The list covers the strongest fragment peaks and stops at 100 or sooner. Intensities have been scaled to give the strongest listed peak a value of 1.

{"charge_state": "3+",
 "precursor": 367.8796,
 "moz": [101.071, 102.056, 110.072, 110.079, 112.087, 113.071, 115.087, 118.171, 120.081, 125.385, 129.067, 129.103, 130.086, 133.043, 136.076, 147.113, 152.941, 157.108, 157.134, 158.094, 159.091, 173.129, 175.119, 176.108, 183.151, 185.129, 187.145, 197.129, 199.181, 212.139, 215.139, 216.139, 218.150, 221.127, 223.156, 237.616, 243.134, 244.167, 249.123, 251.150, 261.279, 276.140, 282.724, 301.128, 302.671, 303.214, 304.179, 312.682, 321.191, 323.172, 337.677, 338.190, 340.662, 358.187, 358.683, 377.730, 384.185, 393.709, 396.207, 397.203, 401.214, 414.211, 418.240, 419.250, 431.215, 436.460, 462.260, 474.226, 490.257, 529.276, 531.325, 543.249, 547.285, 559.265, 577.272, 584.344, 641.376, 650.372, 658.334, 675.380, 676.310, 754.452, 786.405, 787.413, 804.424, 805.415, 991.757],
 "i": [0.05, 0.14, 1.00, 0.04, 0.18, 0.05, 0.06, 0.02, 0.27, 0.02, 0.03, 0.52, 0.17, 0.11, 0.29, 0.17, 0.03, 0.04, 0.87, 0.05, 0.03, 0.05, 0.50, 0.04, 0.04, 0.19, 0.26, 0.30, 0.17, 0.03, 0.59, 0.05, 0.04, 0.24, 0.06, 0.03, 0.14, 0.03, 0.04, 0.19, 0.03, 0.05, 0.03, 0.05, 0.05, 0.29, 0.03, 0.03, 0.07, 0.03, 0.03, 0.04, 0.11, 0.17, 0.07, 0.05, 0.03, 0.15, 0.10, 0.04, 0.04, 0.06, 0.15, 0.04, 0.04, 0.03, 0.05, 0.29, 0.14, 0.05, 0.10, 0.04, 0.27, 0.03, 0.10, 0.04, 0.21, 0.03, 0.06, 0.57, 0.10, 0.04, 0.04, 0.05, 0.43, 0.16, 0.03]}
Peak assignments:
immonium E	102.056
immonium R-NH3	112.087
y1-H2O	129.103
y1-NH3	130.086
y1	147.113
a2	157.134
b2	185.129
y2	303.214
y6++	338.190
y7-H2O++	393.709
y3-NH3	401.214
y3	418.240
y4	531.325
y6	675.380
y7-H2O	786.405
y7	804.424
Proposed peptide: ALIEGSLDRK
Reliability: 99%
Runners-up: -
Modifications: none | Molecular formula: C47H84N14O16 | Precursor mass error: -1.8 ppm | Share of listed intensity explained: 34% | Backbone bonds with an ion: 7 of 9 | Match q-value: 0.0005 | Source protein: PH domain-containing protein (NCU03886, Q7RZE1) | Position in protein: 307-316 | Organism: Neurospora crassa | Order not fixed by the main ion series: A1-L2, G5-S6

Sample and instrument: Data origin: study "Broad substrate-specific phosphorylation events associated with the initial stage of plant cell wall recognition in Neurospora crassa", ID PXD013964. Organism(s): Neurospora crassa. Experimental condition: strain: FGSC 2489; genotype: wild type; medium: Vogel's salts, pre-grown on 2% sucrose; treatment: D-galacturonic acid + L-rhamnose; dose: 1 mM each; time: 2 minute. The digestion used trypsin. Data were collected on Q Exactive.